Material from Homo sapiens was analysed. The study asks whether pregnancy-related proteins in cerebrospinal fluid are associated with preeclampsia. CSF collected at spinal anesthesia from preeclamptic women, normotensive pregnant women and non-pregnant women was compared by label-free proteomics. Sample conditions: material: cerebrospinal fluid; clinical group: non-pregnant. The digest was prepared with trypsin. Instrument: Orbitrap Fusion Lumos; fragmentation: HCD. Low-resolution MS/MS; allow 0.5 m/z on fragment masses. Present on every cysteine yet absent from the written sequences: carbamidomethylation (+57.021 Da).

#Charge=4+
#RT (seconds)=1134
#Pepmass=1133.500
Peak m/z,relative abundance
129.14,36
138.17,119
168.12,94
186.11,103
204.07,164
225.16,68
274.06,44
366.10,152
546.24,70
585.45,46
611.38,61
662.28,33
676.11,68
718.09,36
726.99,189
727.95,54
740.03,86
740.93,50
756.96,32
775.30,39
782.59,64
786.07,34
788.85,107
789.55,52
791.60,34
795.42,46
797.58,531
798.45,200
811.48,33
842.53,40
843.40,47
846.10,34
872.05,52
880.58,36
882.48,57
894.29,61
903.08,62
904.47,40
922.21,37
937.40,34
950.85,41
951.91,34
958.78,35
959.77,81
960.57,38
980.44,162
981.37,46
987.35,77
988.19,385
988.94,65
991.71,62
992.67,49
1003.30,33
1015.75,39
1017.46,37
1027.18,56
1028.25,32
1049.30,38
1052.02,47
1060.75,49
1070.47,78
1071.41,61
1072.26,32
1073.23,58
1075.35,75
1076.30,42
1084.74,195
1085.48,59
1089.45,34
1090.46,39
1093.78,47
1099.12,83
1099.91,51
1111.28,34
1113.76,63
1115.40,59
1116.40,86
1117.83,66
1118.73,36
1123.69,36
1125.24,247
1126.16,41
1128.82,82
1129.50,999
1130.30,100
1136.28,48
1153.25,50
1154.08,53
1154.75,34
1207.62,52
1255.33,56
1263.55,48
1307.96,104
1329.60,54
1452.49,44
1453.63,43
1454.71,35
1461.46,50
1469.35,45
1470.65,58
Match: HSQGLRDQGNQEQDPNISNGEEEEEKEPGEVGTHNDNQER as its M+1 isotope
Assignment confidence: 0.70
Alternatives: HSQGLRDQGNQEQDPNISN(+0.98)GEEEEEKEPGEVGTHNDNQER (0.05)
Explained peaks (top candidate): [(168.12, "b3-H2O²⁺"), (225.16, "b2"), (546.24, "y4"), (726.99, "y13²⁺"), (740.03, "b13²⁺"), (775.30, "y6"), (797.58, "b14²⁺"), (904.47, "b8-H2O"), (959.77, "b17²⁺"), (1070.47, "y9"), (1071.41, "y9 13C"), (1128.82, "parent-H2O⁴⁺"), (1263.55, "y22²⁺"), (1469.35, "y26²⁺")]